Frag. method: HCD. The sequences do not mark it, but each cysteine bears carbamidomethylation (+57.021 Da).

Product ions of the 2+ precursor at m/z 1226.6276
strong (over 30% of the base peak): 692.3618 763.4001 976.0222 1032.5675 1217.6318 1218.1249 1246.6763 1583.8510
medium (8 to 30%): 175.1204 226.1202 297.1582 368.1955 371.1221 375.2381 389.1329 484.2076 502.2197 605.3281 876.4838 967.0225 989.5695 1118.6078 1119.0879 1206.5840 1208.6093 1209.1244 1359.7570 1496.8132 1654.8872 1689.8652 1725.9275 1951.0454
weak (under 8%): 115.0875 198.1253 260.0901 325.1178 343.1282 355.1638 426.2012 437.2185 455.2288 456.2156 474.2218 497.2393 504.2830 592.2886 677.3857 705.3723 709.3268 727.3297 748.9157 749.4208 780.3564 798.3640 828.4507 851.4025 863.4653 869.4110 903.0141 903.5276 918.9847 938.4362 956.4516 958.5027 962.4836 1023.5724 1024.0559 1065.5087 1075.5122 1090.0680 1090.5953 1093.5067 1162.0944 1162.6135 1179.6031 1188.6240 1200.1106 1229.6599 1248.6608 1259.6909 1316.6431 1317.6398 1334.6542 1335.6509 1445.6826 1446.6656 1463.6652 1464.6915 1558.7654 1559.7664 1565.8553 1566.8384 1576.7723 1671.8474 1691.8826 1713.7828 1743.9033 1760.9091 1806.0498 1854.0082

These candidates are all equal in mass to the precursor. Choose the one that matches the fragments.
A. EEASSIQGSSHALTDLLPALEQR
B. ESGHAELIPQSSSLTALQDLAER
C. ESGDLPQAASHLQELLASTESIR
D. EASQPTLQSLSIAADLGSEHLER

(C)
How many b and y ions match? 2 for A, 3 for B, 35 for C and 2 for D.

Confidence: 99%
Peak identities: y1 = 175.12, internal PQ-CO = 198.13, internal PQ = 226.12, internal SGD = 260.09, internal PQA = 297.16, internal PQAA = 368.20, b4-H2O = 371.12, y3 = 375.24, b4 = 389.13, internal PQAAS = 455.23, a5 = 474.22, b5-H2O = 484.21, b5 = 502.22, y4 = 504.28, internal PQAASH = 592.29, y5 = 605.33, y6 = 692.36, b7-H2O = 709.33, b7 = 727.33, y13 2+ = 748.92, y13 2+ iso1 = 749.42, y7 = 763.40, b8-H2O = 780.36, b8 = 798.36, b9-H2O = 851.40, y16 2+ = 863.47, b9 = 869.41, y8 = 876.48, y17-NH3 2+ = 918.98, b10-H2O = 938.44, b10 = 956.45, y18-H2O 2+ = 967.02, y18 2+ = 976.02, y9 = 989.57, y19-H2O 2+ = 1023.57, y19-NH3 2+ = 1024.06, y19 2+ = 1032.57, a11 = 1065.51, y20 2+ = 1090.07, b11 = 1093.51, y10 = 1118.61, y22 2+ = 1162.09, b12 = 1206.58, precursor-H2O 2+ = 1217.63, precursor-NH3 2+ = 1218.12, y11-NH3 = 1229.66, y11 = 1246.68, b13-H2O = 1316.64, b13-H2O iso1 = 1317.64, b13 = 1334.65, b13 iso1 = 1335.65, y12 = 1359.76, b14-H2O = 1445.68, b14-NH3 = 1446.67, b14 = 1463.67, y13 = 1496.81, b15-H2O = 1558.77, b15-NH3 = 1559.77, y14-H2O = 1565.86, y14-NH3 = 1566.84, b15 = 1576.77, y14 = 1583.85, y15 = 1654.89, b16-H2O = 1671.85, b16 = 1689.87, y16 = 1725.93, b17 = 1760.91, y17 = 1854.01, y18 = 1951.05